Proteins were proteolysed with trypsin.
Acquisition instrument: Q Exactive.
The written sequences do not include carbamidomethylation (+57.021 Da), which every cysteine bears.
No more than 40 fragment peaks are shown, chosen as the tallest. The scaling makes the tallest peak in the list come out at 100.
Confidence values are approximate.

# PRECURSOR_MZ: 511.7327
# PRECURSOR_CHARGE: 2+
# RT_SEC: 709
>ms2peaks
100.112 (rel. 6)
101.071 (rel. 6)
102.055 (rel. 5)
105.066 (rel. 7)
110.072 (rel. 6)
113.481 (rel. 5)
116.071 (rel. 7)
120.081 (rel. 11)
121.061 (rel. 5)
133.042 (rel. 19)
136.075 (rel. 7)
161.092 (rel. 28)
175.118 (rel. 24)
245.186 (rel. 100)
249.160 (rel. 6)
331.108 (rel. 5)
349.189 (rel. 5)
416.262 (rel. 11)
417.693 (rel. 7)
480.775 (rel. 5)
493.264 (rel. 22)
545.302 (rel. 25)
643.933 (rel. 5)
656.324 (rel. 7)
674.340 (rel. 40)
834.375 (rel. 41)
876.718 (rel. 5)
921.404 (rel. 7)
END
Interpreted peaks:
175.118: y1
416.262: y3
545.302: y4
674.340: y5
834.375: y6
417.693: y6 2+
921.404: y7
656.324: y5-H2O
331.108: b3-H2O
161.092: a2
101.071: imm. Q
102.055: imm. E
133.042: imm. C(cam)
ID: TSCEEQIR
Probability correct: 0.99
Modified residues: only the fixed ones
Formula: C39H67N13O17S
Calculated monoisotopic mass: 1021.4499 Da
Mass error: +1.0 ppm
Bonds covered: 6 of 7
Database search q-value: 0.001
Observed mass: 1021.451 Da
Order not shown by the fragments: Q6-I7